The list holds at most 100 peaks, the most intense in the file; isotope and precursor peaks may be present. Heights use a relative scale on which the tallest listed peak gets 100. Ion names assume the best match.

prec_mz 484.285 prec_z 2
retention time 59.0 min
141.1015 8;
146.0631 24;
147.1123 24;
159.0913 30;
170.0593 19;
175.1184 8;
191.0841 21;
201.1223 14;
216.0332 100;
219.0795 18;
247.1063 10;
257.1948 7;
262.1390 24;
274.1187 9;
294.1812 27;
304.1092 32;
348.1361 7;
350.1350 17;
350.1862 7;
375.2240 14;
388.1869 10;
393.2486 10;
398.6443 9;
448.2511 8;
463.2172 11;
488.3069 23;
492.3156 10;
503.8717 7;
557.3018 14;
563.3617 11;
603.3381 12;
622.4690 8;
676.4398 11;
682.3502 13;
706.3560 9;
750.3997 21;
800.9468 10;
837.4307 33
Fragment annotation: 147.11 [y1 +K], 294.18 [y2 +F], 393.25 [y3 +V], 492.32 [y4 +V], 563.36 [y5 +A], 676.44 [y6 +L], 274.12 [b2-H2O], 388.19 [b3-NH3], 557.30 [b5-H2O]
Top hit: QYLAVVFK
Assignment confidence: 99%
Modifications: none | Elemental formula: C48H74N10O11 | Theoretical neutral mass: 966.5539 Da | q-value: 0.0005 | Source protein: WD repeat-containing protein 11 (WDR11, A0AAA9TZ92) | Position in protein: 602-609 | Species: Bos taurus | Order not shown by the fragments: Q1-Y2
Another precursor seems to contribute: MSFDIIDK, 2+, precursor 484.74. Ions: 219.08 [b2], 262.14 [y2], 375.22 [y3], 488.31 [y4], 603.34 [y5], 750.40 [y6], 837.43 [y7]

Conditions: Sample organism: Bos taurus. Sample conditions: material: anterior pituitary; time: 21 weeks of age. The digesting enzyme was trypsin. Spectra were acquired by HCD fragmentation; the instrument was Q Exactive HF.